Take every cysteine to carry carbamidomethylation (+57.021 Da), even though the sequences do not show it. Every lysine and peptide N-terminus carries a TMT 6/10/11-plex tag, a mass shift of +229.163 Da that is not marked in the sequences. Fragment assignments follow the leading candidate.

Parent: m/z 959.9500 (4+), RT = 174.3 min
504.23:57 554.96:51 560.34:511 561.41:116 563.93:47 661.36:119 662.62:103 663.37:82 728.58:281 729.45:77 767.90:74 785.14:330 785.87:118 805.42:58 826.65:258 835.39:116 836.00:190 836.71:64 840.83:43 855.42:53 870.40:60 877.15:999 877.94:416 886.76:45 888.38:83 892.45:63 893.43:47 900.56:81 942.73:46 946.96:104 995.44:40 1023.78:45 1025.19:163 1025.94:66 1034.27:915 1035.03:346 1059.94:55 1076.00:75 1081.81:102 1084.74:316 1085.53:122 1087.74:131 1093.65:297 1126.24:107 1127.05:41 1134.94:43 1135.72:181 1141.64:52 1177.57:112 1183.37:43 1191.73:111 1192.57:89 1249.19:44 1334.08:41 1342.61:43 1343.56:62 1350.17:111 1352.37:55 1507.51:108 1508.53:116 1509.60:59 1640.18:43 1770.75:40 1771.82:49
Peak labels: 560.34 y3; 661.36 y4; 870.40 y13²⁺; 1034.27 y16²⁺; 1084.74 y17²⁺; 1134.94 y18²⁺; 1191.73 y19²⁺; 504.23 b2; 805.42 b5; 1342.61 b10; 728.58 b11²⁺; 785.14 b12²⁺; 835.39 b13²⁺; 1770.75 b14; 1025.19 y16-H2O²⁺; 1126.24 y18-H2O²⁺ or b8; 561.41 y3 iso1; 1771.82 b14 iso1
Putative peptide: CNPGFSSFSEIITTPTETCDDINECATPSK [probable, 90%]
Modifications: only the fixed ones
Theoretical neutral mass: 3835.7633 Da
Bond coverage: 10 of 29
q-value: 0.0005
Protein's organism: Homo sapiens
Measured neutral mass: 3835.771 Da
Residues the ladder does not order: C1-N2, P3-F5, S6-E10, P15-E17, T18-A26, P28-K30

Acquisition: Species sampled: Homo sapiens. Conditions of this sample: run type: fraction series; strain: Jurkat; material: cells; health: T-cell acute lymphoblastic leukemia cell line; time: 4 hours; tmt channels: vehicle (DMSO) x3, ALV1 1 µM, ALV2 1 µM; fraction: 2. The proteins had been digested by trypsin. These are CID spectra acquired on Orbitrap Fusion Lumos. Fragment masses are of low resolution, good to about 0.5 m/z.